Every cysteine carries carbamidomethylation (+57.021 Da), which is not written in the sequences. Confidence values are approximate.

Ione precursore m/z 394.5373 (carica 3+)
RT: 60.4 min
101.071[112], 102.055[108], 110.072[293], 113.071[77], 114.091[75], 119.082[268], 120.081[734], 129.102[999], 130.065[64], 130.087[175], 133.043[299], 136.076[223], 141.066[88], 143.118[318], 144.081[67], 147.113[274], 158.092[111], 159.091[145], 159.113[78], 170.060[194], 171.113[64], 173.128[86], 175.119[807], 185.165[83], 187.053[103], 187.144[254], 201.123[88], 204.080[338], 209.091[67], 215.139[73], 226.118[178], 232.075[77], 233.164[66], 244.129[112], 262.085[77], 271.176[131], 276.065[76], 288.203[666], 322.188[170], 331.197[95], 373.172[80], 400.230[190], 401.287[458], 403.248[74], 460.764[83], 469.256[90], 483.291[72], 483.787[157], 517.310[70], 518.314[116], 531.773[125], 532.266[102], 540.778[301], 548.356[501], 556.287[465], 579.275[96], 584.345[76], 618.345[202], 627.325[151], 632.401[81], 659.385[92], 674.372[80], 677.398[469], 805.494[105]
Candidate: TCDKEFIIR (99%)
Mods: only the fixed ones; Elemental formula: C51H84N14O16S; Calculated mass: 1180.5910 Da; Share of listed intensity explained: 42%; Backbone bonds with an ion: 8 of 8; Organism: Mus musculus; Stretches of unproven order: none
Fragment annotation: imm. E = 102.055 | imm. F = 120.081 | imm. C(cam) = 133.043 | y1-NH3 = 158.092 | y1 = 175.119 | b2 = 262.085 | y2-NH3 = 271.176 | y2 = 288.203 | int(DKE) = 373.172 | y3 = 401.287 | y6++ = 403.248 | y7++ = 460.764 | y8-H2O++ = 531.773 | y8-NH3++ = 532.266 | y8++ = 540.778 | y4 = 548.356 | y5-H2O = 659.385 | y5 = 677.398 | y6 = 805.494

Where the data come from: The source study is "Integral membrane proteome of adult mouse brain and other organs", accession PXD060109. Species sampled: Mus musculus. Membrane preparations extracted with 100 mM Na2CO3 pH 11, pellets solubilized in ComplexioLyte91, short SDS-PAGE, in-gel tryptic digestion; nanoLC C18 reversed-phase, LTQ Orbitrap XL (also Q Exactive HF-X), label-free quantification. Sample details: genotype: wild type; material: forebrain; extract: integral membrane fraction (carbonate-extracted); time: adult. Proteins were subjected to digestion with trypsin.